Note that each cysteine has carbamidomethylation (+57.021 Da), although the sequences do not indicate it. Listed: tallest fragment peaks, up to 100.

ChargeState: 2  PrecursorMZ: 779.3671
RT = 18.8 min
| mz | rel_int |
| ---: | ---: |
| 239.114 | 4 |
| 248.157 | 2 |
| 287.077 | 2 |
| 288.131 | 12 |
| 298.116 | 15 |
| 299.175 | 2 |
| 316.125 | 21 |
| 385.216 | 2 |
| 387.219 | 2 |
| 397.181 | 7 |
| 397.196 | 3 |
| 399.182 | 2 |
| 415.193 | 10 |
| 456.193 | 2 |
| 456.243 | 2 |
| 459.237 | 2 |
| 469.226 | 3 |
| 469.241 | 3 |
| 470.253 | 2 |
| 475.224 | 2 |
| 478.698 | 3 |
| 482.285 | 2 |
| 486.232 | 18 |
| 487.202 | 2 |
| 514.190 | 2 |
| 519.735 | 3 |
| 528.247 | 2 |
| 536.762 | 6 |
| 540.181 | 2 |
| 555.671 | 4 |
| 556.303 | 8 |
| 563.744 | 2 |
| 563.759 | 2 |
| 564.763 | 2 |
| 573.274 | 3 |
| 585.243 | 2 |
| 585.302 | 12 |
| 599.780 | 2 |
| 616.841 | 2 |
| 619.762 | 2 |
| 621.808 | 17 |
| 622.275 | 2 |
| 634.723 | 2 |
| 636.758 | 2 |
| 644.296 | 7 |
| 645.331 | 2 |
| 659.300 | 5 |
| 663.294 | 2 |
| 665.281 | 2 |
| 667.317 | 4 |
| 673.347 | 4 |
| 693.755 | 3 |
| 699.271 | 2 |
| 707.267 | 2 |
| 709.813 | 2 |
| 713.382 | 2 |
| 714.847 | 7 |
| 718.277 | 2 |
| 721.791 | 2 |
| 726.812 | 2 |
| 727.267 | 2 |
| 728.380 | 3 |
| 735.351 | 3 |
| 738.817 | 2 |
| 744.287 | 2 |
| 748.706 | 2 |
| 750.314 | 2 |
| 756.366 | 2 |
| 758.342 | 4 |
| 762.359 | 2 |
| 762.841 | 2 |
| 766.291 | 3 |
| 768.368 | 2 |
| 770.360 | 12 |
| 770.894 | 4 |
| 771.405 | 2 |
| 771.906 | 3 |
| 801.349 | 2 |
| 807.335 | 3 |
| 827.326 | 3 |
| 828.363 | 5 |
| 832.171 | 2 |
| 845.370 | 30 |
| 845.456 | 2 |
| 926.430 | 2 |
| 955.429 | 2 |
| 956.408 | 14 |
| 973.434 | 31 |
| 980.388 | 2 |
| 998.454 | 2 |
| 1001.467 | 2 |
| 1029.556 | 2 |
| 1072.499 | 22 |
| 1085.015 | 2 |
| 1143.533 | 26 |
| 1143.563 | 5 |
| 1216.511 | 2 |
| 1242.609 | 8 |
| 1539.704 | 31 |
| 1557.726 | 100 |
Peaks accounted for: 248.157 = y2 +TK | 385.216 = y3 +H | 644.296 = y6 +SGD | 758.342 = y7 +N | 845.370 = y8 +S | 973.434 = y9 +Q | 1072.499 = y10 +V | 536.762 = y10(2+) | 1143.533 = y11 +A | 1242.609 = y12 +V | 621.808 = y12(2+) | 714.847 = y13(2+) +W | 316.125 = b2 +EW | 415.193 = b3 +V | 486.232 = b4 +A | 585.302 = b5 +V | 1001.467 = b9 | 955.429 = y9-H2O | 956.408 = y9-NH3 | 478.698 = y9-NH3(2+) | 528.247 = y10-NH3(2+) | 563.759 = y11-NH3(2+) | 298.116 = b2-H2O | 397.181 = b3-H2O | 288.131 = a2 | 770.360 = p-H2O(2+) | 1557.726 = p | 239.114 = int HT
Top hit: EWVAVQSNSGDHTK [near certain]
Monoisotopic mass: 1556.7219 Da; Share of listed intensity explained: 65%; Cleavages seen: 11 of 13; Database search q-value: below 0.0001; Observed mass: 1556.720 Da

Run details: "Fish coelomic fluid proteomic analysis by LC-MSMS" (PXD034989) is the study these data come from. The protein sample was treated with trypsin for digestion. The peptides were measured on timsTOF Pro.